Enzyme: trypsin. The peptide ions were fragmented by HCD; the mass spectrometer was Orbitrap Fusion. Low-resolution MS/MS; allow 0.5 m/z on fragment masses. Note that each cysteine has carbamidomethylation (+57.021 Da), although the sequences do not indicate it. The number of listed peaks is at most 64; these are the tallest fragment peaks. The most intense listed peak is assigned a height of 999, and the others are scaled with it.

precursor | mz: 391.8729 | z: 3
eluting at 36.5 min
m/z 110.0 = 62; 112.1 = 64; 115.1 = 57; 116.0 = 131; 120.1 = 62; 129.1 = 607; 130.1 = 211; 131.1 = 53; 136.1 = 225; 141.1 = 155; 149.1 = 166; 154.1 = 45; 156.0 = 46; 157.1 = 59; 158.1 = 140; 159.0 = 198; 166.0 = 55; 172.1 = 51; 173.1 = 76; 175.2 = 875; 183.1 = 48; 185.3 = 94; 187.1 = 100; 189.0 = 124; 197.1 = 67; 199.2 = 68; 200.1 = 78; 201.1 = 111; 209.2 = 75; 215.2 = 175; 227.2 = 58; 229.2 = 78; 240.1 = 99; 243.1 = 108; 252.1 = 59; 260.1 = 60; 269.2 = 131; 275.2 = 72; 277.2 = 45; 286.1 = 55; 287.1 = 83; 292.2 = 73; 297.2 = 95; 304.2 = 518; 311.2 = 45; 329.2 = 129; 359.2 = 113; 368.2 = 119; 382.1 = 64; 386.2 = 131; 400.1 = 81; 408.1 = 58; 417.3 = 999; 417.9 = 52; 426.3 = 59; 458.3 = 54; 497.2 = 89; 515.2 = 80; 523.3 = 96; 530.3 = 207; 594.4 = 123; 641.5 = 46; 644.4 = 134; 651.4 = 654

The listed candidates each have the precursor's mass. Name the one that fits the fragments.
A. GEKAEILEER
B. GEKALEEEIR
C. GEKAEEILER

Option C. Matching the b and y ions to the spectrum gives 6 for A, 6 for B and 10 for C.

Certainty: confident
Ion assignments: {"175.2": "y1", "304.2": "y2", "417.3": "y3", "530.3": "y4", "187.1": "b2", "386.2": "b4", "515.2": "b5", "644.4": "b6", "297.2": "b3-18", "368.2": "b4-18", "159.0": "a2", "158.1": "y1-17 or b3(2+)", "287.1": "y2-17 or a3"}